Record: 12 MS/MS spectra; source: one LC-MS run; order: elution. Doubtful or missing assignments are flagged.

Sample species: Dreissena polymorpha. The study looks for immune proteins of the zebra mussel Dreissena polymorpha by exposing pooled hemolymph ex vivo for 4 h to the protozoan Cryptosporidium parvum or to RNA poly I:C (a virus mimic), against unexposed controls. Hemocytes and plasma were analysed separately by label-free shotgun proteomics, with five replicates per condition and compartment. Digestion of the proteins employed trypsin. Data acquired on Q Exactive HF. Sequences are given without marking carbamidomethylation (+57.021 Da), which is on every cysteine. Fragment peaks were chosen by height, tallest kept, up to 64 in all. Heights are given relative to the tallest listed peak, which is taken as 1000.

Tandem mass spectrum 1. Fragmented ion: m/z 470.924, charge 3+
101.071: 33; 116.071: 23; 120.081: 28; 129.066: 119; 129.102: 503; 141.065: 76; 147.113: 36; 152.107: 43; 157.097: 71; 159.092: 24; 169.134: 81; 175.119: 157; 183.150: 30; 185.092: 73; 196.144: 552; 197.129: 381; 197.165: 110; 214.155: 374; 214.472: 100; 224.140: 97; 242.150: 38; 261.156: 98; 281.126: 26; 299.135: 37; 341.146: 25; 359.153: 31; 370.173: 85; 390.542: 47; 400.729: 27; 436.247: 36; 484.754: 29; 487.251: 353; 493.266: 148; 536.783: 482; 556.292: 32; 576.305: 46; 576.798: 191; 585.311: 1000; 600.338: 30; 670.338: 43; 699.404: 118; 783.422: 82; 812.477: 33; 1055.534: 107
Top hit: QLPSNALNQNRR
Posterior probability: 0.99
Alternatives: n/a
Modified residues: none
Bonds covered: 6 of 11
Order not shown by the fragments: Q1-L2, L7-R11
Identified fragments:
175.119  y1
400.729  y6++
436.247  y7++
493.266  y8++
536.783  y9++
585.311  y10++
390.542  y10+++
242.150  b2
556.292  y4-NH3
670.338  y5-NH3
783.422  y6-NH3
484.754  y8-NH3++
1055.534  y9-NH3
576.305  y10-H2O++
576.798  y10-NH3++
224.140  b2-H2O
101.071  a1
214.155  a2
157.097  internal-PS-CO
185.092  internal-PS
281.126  internal-PSN-H2O
299.135  internal-PSN
370.173  internal-PSNA

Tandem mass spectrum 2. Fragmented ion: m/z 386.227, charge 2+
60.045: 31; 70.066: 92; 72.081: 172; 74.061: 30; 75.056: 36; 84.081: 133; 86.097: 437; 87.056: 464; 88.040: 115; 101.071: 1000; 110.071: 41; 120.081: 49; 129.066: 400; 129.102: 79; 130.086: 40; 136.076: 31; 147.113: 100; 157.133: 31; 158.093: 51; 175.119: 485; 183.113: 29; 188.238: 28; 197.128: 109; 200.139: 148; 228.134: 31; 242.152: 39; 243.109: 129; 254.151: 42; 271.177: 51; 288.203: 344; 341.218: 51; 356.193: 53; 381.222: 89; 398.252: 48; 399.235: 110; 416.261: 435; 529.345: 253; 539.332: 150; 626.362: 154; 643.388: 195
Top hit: GANLQIR
Posterior probability: 0.90
Alternatives: n/a
Modified residues: none
Bonds covered: 5 of 6
Order not shown by the fragments: G1-A2
Identified fragments:
175.119  y1
288.203  y2
416.261  y3
529.345  y4
643.388  y5
129.066  b2
243.109  b3
356.193  b4
158.093  y1-NH3
271.177  y2-NH3
398.252  y3-H2O
399.235  y3-NH3
626.362  y5-NH3
101.071  a2
200.139  internal-NL-CO
228.134  internal-NL
242.152  internal-LQ
86.097  Imm-L/I
87.056  Imm-N

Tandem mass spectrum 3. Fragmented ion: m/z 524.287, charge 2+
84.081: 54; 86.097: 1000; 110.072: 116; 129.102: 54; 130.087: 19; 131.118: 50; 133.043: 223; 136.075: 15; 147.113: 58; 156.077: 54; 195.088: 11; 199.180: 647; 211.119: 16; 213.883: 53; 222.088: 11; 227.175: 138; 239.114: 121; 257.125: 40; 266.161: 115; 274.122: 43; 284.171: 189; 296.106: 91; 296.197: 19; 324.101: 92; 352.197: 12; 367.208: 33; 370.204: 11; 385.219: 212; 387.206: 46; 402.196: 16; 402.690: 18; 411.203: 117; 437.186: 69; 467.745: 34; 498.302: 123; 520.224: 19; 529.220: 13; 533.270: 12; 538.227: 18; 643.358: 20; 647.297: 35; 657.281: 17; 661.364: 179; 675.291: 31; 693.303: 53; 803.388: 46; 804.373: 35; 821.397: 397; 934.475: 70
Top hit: ILKCRDDK
Posterior probability: 0.80
Alternatives: n/a
Identified fragments:
147.113  y1
533.270  y4
693.303  y5
821.397  y6
411.203  y6++
934.475  y7
467.745  y7++
227.175  b2
129.102  y1-H2O
130.087  y1-NH3
675.291  y5-H2O
803.388  y6-H2O
804.373  y6-NH3
402.196  y6-H2O++
402.690  y6-NH3++
199.180  a2
84.081  Imm-K-NH3
86.097  Imm-L/I
133.043  Imm-C(cam)

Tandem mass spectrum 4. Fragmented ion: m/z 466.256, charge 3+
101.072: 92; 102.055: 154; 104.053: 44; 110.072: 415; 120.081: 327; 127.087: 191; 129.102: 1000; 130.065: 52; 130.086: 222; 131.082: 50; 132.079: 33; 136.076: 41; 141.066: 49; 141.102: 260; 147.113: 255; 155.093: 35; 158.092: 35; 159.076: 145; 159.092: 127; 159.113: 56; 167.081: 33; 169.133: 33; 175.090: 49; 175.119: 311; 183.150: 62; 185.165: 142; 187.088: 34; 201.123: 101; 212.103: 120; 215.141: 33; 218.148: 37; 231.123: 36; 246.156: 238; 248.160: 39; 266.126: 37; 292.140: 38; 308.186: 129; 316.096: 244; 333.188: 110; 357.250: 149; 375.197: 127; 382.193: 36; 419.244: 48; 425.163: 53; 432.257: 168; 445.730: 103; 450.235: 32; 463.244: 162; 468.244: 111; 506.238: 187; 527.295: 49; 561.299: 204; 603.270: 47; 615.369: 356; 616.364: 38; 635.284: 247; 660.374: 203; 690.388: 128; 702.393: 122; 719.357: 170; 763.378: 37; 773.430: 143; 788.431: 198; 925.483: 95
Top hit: no peptide assigned

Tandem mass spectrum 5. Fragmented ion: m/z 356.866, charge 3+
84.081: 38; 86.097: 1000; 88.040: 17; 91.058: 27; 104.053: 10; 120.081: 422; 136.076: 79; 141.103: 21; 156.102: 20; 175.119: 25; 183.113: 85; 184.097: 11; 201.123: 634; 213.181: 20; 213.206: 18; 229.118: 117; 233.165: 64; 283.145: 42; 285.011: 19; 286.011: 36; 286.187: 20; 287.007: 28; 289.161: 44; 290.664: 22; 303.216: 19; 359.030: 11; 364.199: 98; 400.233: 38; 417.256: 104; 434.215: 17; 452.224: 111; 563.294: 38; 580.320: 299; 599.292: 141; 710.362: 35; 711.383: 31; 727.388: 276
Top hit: IDLFYNRK
Posterior probability: 0.90
Alternatives: n/a
Modified residues: none
Bonds covered: 5 of 7
Order not shown by the fragments: I1-D2, R7-K8
Identified fragments:
303.216  y2
417.256  y3
580.320  y4
290.664  y4++
727.388  y5
364.199  y5++
229.118  b2
286.187  y2-NH3
400.233  y3-NH3
563.294  y4-NH3
710.362  y5-NH3
201.123  a2
434.215  internal-YNR
84.081  Imm-K-NH3
86.097  Imm-L/I
88.040  Imm-D
120.081  Imm-F
136.076  Imm-Y

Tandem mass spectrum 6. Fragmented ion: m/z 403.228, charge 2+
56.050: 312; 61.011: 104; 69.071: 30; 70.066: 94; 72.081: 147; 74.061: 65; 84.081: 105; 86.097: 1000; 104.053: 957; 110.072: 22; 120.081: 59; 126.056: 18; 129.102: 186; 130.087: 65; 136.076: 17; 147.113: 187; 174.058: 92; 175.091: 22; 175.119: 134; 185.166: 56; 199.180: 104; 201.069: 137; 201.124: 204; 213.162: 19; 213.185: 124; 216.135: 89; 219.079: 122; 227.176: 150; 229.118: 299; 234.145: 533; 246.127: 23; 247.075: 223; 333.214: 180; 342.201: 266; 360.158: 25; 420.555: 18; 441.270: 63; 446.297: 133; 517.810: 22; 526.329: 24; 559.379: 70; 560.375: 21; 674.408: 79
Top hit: MDILVSK
Posterior probability: 0.45
Alternatives: MDIIVSK (confidence 0.45)
Identified fragments (top candidate):
147.113  y1
234.145  y2
333.214  y3
446.297  y4
559.379  y5
674.408  y6
247.075  b2
360.158  b3
129.102  y1-H2O
130.087  y1-NH3
216.135  y2-H2O
219.079  a2
199.180  internal-IL-CO
201.124  internal-DI-CO
227.176  internal-IL
229.118  internal-DI
342.201  internal-DIL
441.270  internal-DILV
72.081  Imm-V
84.081  Imm-K-NH3
86.097  Imm-L/I
104.053  Imm-M

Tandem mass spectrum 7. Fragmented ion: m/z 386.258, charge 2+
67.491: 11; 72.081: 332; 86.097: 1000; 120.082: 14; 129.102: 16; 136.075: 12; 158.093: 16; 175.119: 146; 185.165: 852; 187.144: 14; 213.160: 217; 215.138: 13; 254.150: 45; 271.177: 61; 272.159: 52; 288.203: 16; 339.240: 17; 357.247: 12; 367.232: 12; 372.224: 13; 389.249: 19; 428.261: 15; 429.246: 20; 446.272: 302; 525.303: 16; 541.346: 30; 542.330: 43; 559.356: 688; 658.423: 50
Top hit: LVLGTIR
Posterior probability: 0.98
Alternatives: n/a
Modified residues: none
Bonds covered: 6 of 6
Order not shown by the fragments: none
Identified fragments:
175.119  y1
288.203  y2
389.249  y3
446.272  y4
559.356  y5
658.423  y6
213.160  b2
158.093  y1-NH3
271.177  y2-NH3
372.224  y3-NH3
428.261  y4-H2O
429.246  y4-NH3
541.346  y5-H2O
542.330  y5-NH3
185.165  a2
187.144  internal-TI-CO
215.138  internal-TI
254.150  internal-LGT-H2O
272.159  internal-LGT
72.081  Imm-V
86.097  Imm-L/I

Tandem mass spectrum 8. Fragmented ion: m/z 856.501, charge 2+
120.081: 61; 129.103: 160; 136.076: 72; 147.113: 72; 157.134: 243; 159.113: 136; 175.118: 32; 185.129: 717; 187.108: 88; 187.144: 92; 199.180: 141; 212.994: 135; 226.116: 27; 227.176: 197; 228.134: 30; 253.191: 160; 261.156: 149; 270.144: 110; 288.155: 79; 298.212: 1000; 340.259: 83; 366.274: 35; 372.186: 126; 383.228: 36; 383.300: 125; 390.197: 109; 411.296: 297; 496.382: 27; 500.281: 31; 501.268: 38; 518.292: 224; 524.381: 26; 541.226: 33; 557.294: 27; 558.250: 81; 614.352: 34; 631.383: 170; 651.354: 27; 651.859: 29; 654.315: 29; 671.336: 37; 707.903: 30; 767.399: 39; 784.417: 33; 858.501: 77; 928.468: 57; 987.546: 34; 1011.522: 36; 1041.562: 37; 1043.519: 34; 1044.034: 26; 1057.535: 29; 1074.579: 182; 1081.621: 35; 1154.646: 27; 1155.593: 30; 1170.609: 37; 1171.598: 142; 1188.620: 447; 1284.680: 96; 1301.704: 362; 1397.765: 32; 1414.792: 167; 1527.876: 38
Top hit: unidentified

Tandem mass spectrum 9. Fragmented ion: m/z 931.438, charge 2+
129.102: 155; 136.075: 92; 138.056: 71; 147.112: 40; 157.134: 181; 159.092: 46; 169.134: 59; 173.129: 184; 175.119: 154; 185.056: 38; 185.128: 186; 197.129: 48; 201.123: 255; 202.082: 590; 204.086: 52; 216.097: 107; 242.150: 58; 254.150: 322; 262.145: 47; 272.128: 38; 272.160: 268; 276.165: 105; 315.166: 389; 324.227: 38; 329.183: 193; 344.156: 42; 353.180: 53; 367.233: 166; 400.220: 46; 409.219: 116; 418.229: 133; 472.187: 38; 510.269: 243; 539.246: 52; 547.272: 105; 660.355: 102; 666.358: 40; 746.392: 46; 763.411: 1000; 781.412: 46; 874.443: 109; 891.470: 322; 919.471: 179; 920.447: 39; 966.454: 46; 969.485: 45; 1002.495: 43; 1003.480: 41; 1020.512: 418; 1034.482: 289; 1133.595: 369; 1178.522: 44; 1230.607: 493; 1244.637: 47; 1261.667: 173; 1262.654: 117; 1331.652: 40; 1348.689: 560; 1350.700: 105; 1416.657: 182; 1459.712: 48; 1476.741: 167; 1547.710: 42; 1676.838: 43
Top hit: unassigned

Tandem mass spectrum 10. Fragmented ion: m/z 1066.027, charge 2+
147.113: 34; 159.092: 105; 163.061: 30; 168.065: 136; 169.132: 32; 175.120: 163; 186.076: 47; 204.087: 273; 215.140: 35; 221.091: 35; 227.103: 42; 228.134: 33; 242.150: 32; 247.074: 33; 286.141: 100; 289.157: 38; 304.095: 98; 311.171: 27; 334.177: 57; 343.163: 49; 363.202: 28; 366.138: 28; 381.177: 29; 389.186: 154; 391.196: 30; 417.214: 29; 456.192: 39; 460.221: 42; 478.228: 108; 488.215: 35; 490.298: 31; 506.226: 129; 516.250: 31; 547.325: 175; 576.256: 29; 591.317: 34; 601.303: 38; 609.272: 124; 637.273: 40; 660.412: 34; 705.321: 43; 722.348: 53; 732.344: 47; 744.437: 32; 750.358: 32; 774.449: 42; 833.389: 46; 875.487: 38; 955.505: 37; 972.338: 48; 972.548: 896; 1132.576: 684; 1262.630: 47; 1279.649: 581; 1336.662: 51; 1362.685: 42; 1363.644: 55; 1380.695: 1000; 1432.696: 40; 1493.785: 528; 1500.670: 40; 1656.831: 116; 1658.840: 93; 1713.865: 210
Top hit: no reliable match
Part of the spectrum fits: MDGLGYLTFCPTNLGTTLR (2+, m/z 1065.52): y1 175.120, b2 247.074, b3 304.095, y4 490.298, y7 774.449, y9 972.548, y10 1132.576, y11 1279.649, y12 1380.695, y13 1493.785, y14 1656.831, y15 1713.865

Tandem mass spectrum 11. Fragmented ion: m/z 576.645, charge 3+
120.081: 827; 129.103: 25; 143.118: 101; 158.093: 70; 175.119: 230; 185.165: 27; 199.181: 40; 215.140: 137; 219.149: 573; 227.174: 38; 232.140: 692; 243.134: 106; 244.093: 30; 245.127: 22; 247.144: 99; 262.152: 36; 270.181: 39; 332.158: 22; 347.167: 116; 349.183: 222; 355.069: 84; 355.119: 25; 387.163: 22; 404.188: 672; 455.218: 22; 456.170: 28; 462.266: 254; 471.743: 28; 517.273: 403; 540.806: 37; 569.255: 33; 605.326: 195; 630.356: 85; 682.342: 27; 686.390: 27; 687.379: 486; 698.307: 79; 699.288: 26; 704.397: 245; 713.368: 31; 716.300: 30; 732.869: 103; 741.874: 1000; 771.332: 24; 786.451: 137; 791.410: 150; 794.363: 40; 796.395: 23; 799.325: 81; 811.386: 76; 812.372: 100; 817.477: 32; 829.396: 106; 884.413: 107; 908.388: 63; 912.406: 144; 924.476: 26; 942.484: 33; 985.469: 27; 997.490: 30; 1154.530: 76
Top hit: no peptide assigned

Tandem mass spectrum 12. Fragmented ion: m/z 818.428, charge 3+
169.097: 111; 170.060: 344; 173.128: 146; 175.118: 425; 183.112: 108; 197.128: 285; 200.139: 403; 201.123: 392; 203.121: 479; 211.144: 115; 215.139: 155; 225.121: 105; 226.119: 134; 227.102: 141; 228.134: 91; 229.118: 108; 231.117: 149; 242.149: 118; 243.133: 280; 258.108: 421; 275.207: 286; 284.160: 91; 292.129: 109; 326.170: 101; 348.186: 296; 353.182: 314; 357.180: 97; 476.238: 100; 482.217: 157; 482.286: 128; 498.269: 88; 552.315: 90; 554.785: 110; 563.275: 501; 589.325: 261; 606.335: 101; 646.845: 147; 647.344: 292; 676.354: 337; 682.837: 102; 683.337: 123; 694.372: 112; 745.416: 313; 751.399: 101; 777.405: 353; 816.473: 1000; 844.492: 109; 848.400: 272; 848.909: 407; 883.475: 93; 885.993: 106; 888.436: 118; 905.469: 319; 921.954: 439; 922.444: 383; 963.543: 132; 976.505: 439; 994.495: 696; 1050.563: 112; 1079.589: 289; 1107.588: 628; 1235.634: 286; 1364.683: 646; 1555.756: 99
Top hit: none found